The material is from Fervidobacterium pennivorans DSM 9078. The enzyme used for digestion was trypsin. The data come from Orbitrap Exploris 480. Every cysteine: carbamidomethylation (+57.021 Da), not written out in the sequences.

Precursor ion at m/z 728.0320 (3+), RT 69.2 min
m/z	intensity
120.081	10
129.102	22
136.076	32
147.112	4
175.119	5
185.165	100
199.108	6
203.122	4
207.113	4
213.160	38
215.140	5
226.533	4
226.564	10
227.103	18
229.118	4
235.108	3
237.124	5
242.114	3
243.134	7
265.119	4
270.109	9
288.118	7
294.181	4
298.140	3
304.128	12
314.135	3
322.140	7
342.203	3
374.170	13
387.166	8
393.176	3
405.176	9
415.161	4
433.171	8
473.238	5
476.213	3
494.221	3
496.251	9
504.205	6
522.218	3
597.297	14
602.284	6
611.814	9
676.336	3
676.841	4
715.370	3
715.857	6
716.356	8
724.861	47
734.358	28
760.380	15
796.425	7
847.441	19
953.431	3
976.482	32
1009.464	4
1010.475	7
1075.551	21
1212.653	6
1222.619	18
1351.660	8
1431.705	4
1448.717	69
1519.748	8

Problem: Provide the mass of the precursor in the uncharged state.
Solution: By the relation M = (m/z − 1.00728) × 3, M is 2181.074 Da.

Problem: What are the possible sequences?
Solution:
1) VIEGTYAPEFVELHTGTYR	99%

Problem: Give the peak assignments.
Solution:
ion	m/z
y1	175.119
y4	496.251
y5	597.297
y7	847.441
y8	976.482
y9	1075.551
y10	1222.619
y10++	611.814
y11	1351.660
y11++	676.336
y12++	724.861
y13	1519.748
y13++	760.380
b2	213.160
b3	342.203
b13	1448.717
y12-NH3	1431.705
y12-H2O++	715.857
b7-H2O	716.356
a2	185.165
int PE-CO	199.108
int YA-CO	207.113
int IE-CO	215.140
int PE	227.103
int VE	229.118
int YA	235.108
int TY-CO	237.124
int IE	243.134
int TY	265.119
int EGT-H2O	270.109
int EGT	288.118
int APE	298.140
int GTY-H2O	304.128
int GTY	322.140
int PEF	374.170
int GTYA	393.176
int PEFV	473.238
int PEFVE	602.284
int PEFVEL	715.370
imm F	120.081
imm Y	136.076
y11++ iso1	676.841